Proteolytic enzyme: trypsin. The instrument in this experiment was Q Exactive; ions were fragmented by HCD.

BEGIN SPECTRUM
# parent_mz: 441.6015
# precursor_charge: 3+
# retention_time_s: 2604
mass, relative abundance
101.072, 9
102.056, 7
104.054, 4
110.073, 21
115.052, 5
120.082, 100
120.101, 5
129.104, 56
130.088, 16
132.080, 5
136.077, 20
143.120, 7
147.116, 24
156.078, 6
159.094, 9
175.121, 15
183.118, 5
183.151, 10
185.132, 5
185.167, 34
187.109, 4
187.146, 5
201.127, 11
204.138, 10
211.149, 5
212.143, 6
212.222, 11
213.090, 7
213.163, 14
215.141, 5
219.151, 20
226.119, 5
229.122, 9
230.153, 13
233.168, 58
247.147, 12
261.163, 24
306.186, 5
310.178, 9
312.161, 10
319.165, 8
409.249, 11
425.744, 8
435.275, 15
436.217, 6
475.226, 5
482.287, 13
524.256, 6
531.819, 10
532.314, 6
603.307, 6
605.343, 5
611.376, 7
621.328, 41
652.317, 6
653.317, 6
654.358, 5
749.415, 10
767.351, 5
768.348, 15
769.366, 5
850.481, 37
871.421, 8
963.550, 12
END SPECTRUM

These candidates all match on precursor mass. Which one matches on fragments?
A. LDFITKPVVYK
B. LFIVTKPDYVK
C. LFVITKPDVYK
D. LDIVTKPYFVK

Candidate C. b and y ion matches: 4 for A, 8 for B, 11 for C and 2 for D.

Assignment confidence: high
Ions assigned:
120.082,immonium F
129.104,y1-H2O
130.088,y1-NH3
136.077,immonium Y
147.116,y1
185.167,VI-CO internal
187.146,IT-CO internal
212.143,TK-H2O internal
213.090,PD internal
213.163,VI internal
215.141,IT internal
219.151,FV-CO internal
230.153,TK internal
233.168,a2
247.147,FV internal
261.163,b2
310.178,y2
312.161,PDV internal
409.249,y3
425.744,y7++
475.226,PDVY internal
482.287,y8++
531.819,y9++
603.307,y5-H2O
605.343,y10++
621.328,y5
749.415,y6
850.481,y7
963.550,y8